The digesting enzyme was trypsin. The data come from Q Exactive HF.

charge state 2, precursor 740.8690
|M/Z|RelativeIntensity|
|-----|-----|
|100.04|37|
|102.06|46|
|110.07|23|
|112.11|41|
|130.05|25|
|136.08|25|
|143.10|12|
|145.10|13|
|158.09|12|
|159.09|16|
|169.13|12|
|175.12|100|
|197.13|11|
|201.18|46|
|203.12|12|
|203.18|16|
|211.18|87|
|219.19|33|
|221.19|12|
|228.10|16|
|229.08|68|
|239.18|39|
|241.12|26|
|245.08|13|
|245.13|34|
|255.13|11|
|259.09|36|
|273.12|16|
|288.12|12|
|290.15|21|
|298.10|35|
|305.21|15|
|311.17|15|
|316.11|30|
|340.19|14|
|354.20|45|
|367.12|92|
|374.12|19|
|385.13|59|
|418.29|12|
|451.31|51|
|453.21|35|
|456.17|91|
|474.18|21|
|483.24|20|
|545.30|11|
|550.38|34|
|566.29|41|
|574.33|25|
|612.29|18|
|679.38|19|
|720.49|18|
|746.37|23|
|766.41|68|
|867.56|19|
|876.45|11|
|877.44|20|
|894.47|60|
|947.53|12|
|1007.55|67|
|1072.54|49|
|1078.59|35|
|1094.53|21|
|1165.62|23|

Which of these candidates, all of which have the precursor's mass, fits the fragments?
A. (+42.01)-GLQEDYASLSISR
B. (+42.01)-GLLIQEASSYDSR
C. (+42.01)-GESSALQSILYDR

Answer C: (+42.01)-GESSALQSILYDR. For the b and y ions, the match counts are 2 for A, 2 for B and 14 for C.

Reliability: 0.99
Assignments: b1 (100.04); imm(E) (102.06); imm(Y) (136.08); y1-NH3 (158.09); y1 (175.12); b2 (229.08); y2-NH3 (273.12); a3 (288.12); y2 (290.15); b3-H2O (298.10); b3 (316.11); b4-H2O (385.13); y3 (453.21); b5-H2O (456.17); b5 (474.18); y4 (566.29); y5 (679.38); y6 (766.41); y7-H2O (876.45); y7-NH3 (877.44); y7 (894.47); y8 (1007.55); y9 (1078.59); y10 (1165.62)